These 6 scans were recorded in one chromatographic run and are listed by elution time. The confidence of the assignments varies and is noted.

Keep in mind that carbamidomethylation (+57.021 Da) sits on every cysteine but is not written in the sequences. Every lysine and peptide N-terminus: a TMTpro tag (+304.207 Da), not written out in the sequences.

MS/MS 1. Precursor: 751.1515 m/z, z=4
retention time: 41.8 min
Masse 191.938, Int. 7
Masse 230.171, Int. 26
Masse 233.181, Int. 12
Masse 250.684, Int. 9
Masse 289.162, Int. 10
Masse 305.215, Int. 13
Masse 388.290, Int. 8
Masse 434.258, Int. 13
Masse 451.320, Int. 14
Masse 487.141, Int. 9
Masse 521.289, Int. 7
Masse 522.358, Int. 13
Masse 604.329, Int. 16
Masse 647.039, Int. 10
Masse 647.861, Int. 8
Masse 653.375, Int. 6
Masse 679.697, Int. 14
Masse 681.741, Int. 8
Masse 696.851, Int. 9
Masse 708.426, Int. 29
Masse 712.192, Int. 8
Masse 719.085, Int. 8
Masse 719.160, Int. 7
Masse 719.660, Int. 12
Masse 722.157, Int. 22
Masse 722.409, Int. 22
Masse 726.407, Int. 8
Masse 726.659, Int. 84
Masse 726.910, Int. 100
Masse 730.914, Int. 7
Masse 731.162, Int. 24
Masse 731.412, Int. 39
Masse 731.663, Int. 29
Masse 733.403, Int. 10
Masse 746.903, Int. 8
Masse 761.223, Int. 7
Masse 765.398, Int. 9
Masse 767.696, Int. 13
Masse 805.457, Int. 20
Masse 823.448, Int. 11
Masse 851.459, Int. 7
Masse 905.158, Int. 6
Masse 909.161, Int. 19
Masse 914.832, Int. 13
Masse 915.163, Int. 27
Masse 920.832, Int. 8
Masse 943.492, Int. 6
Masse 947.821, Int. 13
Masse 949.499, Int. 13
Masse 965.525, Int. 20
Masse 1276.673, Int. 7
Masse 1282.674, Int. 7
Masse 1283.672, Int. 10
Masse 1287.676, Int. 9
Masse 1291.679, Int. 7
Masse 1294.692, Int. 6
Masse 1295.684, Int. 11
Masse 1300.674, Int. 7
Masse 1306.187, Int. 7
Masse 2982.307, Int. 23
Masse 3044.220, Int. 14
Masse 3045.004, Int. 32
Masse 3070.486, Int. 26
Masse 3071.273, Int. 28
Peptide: EST(ph)EEKPKDAADGEAK - fairly confident, 95%; ES(ph)TEEKPKDAADGEAK - doubtful, 5%
Bond coverage: 8 of 15; Protein: Brain acid soluble protein 1 (Basp1, Q91XV3); Position in protein: 53-68
Peak identities for the first candidate: 305.215 -> tag ion, 434.258 -> b1, 451.320 -> y1, 521.289 -> b2, 522.358 -> y2, 604.329 -> b3-H3PO4, 647.861 -> b6-H3PO4 2+, 679.697 -> b9 3+, 696.851 -> b6 2+, 708.426 -> y4, 726.659 -> p-H3PO4 4+, 726.910 -> p-H3PO4 4+ isotope, 746.903 -> p-NH3 4+, 765.398 -> b12 3+, 805.457 -> y10 2+, 823.448 -> y5, 965.525 -> y7

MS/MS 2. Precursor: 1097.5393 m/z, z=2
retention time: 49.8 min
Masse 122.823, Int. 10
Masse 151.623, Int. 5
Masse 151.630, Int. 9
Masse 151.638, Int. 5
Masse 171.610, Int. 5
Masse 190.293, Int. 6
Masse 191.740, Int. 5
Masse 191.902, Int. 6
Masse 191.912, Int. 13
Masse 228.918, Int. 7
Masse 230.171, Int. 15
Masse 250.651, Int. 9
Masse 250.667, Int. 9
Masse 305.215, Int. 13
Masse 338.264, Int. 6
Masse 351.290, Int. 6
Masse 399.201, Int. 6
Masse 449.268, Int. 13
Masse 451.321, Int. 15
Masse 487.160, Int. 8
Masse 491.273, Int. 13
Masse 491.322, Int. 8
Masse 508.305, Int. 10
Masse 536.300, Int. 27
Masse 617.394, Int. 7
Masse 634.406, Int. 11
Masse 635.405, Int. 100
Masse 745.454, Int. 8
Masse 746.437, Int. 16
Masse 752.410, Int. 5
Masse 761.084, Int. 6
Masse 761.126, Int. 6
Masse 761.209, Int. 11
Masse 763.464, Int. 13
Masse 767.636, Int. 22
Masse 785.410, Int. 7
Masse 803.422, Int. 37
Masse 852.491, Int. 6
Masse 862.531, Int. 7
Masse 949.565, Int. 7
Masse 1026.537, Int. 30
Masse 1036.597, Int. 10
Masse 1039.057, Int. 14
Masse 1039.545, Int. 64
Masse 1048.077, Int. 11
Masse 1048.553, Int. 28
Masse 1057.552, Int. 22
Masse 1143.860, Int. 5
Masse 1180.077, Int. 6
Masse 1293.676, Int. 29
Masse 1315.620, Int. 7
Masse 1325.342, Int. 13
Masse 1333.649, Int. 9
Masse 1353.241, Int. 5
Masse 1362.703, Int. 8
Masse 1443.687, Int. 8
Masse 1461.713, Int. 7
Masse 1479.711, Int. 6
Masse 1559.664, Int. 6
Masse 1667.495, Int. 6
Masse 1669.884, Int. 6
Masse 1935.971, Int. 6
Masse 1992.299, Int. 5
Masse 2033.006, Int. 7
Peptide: GSSPTS(ph)PCSSVQPSK - fairly confident, 95%; GSSPT(ph)SPCSSVQPSK - doubtful, 5%
Bond coverage: 9 of 14; Protein: Double-stranded RNA-binding protein Staufen homolog 2 (Stau2, Q8CJ67); Position in protein: 484-498
Peak identities for the first candidate: 305.215 -> tag ion, 449.268 -> b2, 451.321 -> y1, 508.305 -> a3, 536.300 -> b3, 617.394 -> y3-H2O, 635.405 -> y3, 745.454 -> y4-H2O, 746.437 -> y4-NH3, 763.464 -> y4, 803.422 -> b6-H3PO4, 862.531 -> y5, 949.565 -> y6, 1036.597 -> y7, 1048.553 -> p-H3PO4 2+, 1293.676 -> y9, 1333.649 -> b11-H3PO4, 1362.703 -> y10-H3PO4, 1559.664 -> b12

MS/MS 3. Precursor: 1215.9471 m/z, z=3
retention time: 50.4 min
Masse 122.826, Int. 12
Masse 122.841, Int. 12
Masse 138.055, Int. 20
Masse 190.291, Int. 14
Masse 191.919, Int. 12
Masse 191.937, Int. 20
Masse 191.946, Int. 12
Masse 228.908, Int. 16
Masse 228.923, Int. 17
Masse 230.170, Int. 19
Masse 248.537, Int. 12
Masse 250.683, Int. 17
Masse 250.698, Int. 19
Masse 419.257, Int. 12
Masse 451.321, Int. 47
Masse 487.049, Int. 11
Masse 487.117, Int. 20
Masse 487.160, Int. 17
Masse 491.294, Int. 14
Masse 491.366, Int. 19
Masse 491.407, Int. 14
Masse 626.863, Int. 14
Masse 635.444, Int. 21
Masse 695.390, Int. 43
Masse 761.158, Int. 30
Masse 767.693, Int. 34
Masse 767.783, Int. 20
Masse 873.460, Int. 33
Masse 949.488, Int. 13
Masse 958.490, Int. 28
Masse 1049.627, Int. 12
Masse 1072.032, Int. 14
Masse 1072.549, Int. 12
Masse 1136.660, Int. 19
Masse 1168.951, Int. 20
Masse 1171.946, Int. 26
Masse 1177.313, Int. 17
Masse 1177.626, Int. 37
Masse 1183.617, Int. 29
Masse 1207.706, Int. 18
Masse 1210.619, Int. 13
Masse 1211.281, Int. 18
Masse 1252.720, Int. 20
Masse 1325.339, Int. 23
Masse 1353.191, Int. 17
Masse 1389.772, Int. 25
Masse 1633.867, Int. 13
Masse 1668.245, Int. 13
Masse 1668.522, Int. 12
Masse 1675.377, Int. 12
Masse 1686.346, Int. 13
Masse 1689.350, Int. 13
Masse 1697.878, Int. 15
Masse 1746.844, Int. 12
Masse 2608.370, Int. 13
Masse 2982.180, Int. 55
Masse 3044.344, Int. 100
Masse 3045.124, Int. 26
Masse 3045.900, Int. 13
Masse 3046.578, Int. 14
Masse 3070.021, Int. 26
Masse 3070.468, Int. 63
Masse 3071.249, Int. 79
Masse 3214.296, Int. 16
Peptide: NNTAKNHPGSDTS(ph)PEAEASSGGGGVALK - tentative, 55%; NNT(ph)AKNHPGSDTSPEAEASSGGGGVALK - doubtful, 20%; NNTAKNHPGS(ph)DTSPEAEASSGGGGVALK - doubtful, 10%; anything else - doubtful, 15%
Protein: Large neutral amino acids transporter small subunit 2 (Slc7a8, Q9QXW9); Position in protein: 9-36
Peak identities for the first candidate: 419.257 -> b1, 451.321 -> y1, 635.444 -> y3, 695.390 -> y13-H2O 2+, 1049.627 -> y9, 1136.660 -> y10, 1207.706 -> y11, 1389.772 -> y13-H2O, 1633.867 -> y15

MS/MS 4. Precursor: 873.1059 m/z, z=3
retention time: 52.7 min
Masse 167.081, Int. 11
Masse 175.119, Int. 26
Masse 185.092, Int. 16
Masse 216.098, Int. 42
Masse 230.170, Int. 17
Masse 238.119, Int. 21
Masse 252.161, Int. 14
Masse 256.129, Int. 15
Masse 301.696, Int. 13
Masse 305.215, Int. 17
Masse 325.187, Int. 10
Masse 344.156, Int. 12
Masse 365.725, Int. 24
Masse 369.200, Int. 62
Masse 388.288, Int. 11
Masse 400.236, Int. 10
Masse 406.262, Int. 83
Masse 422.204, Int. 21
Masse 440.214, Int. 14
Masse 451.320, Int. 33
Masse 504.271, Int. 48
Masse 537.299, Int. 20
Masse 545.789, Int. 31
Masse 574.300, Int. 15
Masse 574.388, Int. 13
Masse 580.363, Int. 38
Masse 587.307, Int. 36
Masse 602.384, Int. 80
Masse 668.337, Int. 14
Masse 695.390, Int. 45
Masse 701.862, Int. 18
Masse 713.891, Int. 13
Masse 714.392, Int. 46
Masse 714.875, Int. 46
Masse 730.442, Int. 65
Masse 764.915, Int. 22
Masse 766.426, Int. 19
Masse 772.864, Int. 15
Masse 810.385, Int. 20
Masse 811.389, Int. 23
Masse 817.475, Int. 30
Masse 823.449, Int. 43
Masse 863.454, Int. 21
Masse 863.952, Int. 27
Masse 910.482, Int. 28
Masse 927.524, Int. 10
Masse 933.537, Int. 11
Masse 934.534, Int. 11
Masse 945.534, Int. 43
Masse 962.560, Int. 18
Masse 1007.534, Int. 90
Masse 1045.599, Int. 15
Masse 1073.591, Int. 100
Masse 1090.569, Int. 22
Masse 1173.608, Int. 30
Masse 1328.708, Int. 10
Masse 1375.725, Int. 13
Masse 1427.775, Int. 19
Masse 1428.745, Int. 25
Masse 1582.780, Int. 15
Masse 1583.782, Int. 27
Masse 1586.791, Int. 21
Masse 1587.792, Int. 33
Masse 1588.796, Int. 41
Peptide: TPVQSQQPSATT(ph)PSGADEK - fairly confident, 95%
Bond coverage: 14 of 18; Protein: 26S proteasome non-ATPase regulatory subunit 2 (Psmd2, Q8VDM4); Position in protein: 9-27
Peak identities: 167.081 -> int. PS-H2O, 185.092 -> int. PS, 216.098 -> int. QS, 238.119 -> int. PSA-H2O, 256.129 -> int. PSA, 305.215 -> tag ion, 325.187 -> int. PVQ, 344.156 -> int. QSQ, 406.262 -> b1, 451.320 -> y1, 504.271 -> y7 2+, 545.789 -> y8-H3PO4 2+, 574.388 -> a3, 580.363 -> y2, 602.384 -> b3, 668.337 -> int. PVQSQQ, 695.390 -> y3, 730.442 -> b4, 766.426 -> y4, 772.864 -> y12 2+, 817.475 -> b5, 823.449 -> y5, 910.482 -> y6, 927.524 -> b6-H2O, 945.534 -> b6, 1007.534 -> y7, 1045.599 -> a7, 1073.591 -> b7, 1090.569 -> y8-H3PO4, 1328.708 -> b10

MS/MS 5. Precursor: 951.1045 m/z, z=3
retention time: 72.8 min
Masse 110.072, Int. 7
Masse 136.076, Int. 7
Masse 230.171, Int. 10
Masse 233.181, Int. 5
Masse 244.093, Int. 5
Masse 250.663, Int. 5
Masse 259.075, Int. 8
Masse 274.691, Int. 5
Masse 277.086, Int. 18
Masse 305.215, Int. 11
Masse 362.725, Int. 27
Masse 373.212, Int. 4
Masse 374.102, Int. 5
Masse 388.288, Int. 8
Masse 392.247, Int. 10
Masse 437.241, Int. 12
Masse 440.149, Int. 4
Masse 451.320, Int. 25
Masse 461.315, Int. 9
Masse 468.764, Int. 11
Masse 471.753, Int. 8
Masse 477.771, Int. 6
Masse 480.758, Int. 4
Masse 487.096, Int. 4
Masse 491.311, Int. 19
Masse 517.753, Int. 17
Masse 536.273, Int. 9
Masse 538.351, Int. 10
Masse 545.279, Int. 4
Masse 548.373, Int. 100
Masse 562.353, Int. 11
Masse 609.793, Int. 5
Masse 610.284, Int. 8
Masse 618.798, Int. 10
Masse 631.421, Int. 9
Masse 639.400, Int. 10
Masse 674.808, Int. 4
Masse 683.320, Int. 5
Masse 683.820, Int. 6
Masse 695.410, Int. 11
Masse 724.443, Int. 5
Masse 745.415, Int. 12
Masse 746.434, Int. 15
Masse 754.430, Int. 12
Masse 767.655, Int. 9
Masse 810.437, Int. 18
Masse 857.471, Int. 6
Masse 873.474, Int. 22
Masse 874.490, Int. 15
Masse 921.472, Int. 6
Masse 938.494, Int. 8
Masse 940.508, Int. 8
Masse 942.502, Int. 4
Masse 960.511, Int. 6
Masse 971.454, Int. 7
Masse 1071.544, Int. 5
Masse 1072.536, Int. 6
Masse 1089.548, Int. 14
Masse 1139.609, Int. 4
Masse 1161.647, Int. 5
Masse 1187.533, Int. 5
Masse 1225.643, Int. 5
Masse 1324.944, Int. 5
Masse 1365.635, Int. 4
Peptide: SVAS(ph)NQSEM(ox)EYSSLQDM(ox)PK - confident, 99%
Bond coverage: 11 of 18; Protein: Cell cycle and apoptosis regulator protein 2 (Ccar2, Q8VDP4); Position in protein: 674-692
Peak identities: 136.076 -> imm Y, 244.093 -> int. QD, 259.075 -> int. EM(ox)-H2O, 274.691 -> y2 2+, 277.086 -> int. EM(ox), 305.215 -> tag ion, 392.247 -> b1, 440.149 -> int. M(ox)EY, 451.320 -> y1, 491.311 -> b2, 548.373 -> y2, 562.353 -> b3, 695.410 -> y3, 745.415 -> b5-H3PO4, 746.434 -> y4-CH4SO, 810.437 -> y4, 873.474 -> b6-H3PO4, 921.472 -> y5-NH3, 938.494 -> y5, 960.511 -> b7-H3PO4, 971.454 -> b6, 1089.548 -> b8-H3PO4, 1161.647 -> y8-CH4SO, 1187.533 -> b8, 1225.643 -> y8, 1365.635 -> b10-H3PO4

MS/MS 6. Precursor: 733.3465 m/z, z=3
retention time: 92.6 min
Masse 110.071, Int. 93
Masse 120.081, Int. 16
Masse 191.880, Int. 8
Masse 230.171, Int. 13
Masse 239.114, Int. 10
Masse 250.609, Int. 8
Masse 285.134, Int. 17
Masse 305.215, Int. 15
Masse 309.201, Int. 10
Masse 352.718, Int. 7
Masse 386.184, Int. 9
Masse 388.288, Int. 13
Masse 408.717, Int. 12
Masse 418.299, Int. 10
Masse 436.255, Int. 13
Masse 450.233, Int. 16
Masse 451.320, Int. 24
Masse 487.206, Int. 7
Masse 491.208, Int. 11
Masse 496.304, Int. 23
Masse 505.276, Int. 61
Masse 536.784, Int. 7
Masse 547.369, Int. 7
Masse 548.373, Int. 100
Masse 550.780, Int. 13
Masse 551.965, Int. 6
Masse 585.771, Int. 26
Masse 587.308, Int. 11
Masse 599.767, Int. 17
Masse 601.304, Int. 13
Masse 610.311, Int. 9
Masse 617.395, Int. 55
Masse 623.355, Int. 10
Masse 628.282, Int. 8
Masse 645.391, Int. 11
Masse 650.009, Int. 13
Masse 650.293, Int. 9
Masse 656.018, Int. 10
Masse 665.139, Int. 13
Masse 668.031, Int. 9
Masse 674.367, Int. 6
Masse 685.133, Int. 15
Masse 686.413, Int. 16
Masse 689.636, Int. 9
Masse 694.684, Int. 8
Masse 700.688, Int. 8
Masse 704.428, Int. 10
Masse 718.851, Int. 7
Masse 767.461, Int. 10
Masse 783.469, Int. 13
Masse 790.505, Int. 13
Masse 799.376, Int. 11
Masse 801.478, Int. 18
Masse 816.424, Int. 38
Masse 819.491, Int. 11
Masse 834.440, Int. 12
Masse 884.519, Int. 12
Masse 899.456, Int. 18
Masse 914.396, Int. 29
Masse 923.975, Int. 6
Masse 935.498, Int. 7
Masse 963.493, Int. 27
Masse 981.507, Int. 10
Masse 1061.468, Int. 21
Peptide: MS(ph)PVDFHTPSS(ph)PK - confident, 98%
Bond coverage: 8 of 12; Protein: Pro-neuregulin-1, membrane-bound isoform (Nrg1, Q6DR98); Position in protein: 439-451
Peak identities: 110.071 -> imm H, 120.081 -> imm F, 239.114 -> int. HT, 285.134 -> int. FH, 305.215 -> tag ion, 309.201 -> y3-H3PO4 2+, 352.718 -> y4-H3PO4 2+, 386.184 -> int. FHT, 436.255 -> b1, 450.233 -> y5 2+, 451.320 -> y1, 505.276 -> b2-H3PO4, 548.373 -> y2, 550.780 -> b7-H3PO4 2+, 599.767 -> b7 2+, 601.304 -> b8-H3PO4 2+, 617.395 -> y3-H3PO4, 650.293 -> b8 2+, 700.688 -> p-H3PO4 3+, 704.428 -> y4-H3PO4, 799.376 -> b4, 801.478 -> y5-H3PO4, 816.424 -> b5-H3PO4, 899.456 -> y5, 914.396 -> b5, 963.493 -> b6-H3PO4, 1061.468 -> b6

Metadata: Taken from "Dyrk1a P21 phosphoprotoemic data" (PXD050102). Source organism: Mus musculus. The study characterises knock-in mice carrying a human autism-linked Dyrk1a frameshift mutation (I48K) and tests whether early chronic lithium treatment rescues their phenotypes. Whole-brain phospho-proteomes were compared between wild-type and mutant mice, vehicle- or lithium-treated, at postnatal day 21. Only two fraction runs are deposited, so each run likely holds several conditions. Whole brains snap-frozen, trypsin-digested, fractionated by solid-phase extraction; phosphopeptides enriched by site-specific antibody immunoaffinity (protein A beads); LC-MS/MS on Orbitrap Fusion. The proteins were cleaved with trypsin. Acquisition: HCD on Orbitrap Fusion.